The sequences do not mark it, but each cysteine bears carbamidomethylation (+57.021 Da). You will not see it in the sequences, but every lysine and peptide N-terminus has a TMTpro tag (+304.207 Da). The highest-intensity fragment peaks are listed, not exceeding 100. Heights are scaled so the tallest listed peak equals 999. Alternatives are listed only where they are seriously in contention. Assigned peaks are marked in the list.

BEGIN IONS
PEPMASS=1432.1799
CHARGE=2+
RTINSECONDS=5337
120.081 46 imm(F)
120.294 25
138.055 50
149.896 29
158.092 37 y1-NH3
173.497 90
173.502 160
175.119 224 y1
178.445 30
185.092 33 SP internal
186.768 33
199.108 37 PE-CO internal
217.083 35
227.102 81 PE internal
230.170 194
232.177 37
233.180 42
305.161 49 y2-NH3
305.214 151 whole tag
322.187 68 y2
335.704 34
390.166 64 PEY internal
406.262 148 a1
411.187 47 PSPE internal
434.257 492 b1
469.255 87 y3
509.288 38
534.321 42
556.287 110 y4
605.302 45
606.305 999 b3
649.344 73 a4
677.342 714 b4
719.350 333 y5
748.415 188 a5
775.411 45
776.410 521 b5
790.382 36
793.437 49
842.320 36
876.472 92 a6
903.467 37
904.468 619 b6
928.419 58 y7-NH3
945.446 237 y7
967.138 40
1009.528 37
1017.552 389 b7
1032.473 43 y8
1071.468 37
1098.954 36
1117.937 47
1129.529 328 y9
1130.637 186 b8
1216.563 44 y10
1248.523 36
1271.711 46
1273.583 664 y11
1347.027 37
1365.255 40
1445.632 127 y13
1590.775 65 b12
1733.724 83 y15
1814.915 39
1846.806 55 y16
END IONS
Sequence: EGDAVQLLCQGDGSPSPEYSFFR - 99%
Modifications: only the fixed ones
Formula: C119[13C]7H188N30[15N]2O42S
Intensity explained: 83%
Cleavages seen: 18 of 22
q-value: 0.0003
Protein's organism: Rattus norvegicus
Neutral mass: 2862.345 Da

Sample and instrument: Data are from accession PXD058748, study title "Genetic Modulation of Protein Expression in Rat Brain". Species sampled: Rattus norvegicus. Experimental condition: material: whole brain. The proteins had been digested by trypsin. Instrument and fragmentation method: Orbitrap Fusion, HCD.